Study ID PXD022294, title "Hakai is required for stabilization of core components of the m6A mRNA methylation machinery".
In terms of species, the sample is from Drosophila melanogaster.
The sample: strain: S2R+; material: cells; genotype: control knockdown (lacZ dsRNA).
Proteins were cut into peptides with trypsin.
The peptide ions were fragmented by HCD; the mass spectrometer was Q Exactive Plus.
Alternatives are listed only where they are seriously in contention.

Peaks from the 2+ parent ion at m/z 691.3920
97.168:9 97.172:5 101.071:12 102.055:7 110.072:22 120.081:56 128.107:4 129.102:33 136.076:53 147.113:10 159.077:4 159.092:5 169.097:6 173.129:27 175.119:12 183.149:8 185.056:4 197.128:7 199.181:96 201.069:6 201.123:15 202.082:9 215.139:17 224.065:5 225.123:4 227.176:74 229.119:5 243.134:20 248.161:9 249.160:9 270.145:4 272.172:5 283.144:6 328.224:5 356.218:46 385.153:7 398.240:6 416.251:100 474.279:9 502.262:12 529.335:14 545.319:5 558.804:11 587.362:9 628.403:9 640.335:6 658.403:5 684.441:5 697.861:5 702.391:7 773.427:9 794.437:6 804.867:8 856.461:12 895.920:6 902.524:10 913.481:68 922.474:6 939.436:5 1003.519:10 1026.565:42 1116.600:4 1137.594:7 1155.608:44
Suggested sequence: LLELGC[Nethylmaleimide]VLPATK [firm, 99%]
Calculated monoisotopic mass: 1380.7687 Da
Mass error: +0.6 ppm
Explained intensity: 60%
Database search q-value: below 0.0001
Neutral mass: 1380.769 Da
Ion assignments:
* 147.113 = y1 +K
* 248.161 = y2 +T
* 416.251 = y4 +PA
* 529.335 = y5 +L
* 628.403 = y6 +V
* 856.461 = y7 +C[Nethylmaleimide]
* 913.481 = y8 +G
* 1026.565 = y9 +L
* 1155.608 = y10 +E
* 227.176 = b2 +LL
* 356.218 = b3 +E
* 129.102 = y1-H2O
* 398.240 = y4-H2O
* 1137.594 = y10-H2O
* 199.181 = a2
* 328.224 = a3
* 169.097 = internal PA
* 215.139 = internal LE-CO
* 225.123 = internal LE-H2O
* 243.134 = internal LE
* 270.145 = internal PAT
* 385.153 = internal GC[Nethylmaleimide]V
* 102.055 = imm(E)